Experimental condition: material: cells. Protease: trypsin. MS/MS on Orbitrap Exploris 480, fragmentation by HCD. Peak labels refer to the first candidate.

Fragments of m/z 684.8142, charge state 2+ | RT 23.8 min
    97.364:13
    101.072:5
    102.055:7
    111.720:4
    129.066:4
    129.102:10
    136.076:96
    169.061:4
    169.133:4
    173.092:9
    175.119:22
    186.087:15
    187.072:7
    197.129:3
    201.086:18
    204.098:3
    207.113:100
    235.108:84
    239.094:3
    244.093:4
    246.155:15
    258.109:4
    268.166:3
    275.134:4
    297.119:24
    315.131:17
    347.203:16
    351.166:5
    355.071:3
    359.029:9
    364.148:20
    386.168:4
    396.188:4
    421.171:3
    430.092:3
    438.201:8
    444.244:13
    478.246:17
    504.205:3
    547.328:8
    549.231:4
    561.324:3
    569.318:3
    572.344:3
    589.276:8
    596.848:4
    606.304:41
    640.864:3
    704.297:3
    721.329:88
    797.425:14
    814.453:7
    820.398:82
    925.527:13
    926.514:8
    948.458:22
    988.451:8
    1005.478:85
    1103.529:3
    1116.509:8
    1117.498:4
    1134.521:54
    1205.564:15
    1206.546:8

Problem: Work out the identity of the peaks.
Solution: y1 +R (175.119) | y2 +A (246.155) | y3 +T (347.203) | y4 +M (478.246) | y5 +Q (606.304) | y6 +D (721.329) | y7 +V (820.398) | y8 +Q (948.458) | y9 +G (1005.478) | y10 +E (1134.521) | y11 +A (1205.564) | b2 +YA (235.108) | b3 +E (364.148) | b4 +G (421.171) | b5 +Q (549.231) | y5-NH3 (589.276) | y6-NH3 (704.297) | y9-NH3 (988.451) | y10-H2O (1116.509) | y10-NH3 (1117.498) | a2 (207.113) | internal EG-H2O (169.061) | internal TA (173.092) | internal GQ (186.087) | internal EG (187.072) | internal AE (201.086) | internal DQ (244.093) | internal AEG (258.109) | internal EGQ-H2O (297.119) | internal EGQ (315.131) | internal AEGQ (386.168) | Imm-Q (101.072) | Imm-E (102.055) | Imm-Y (136.076)

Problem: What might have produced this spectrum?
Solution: YAEGQVDQMTAR
Reliability: 99%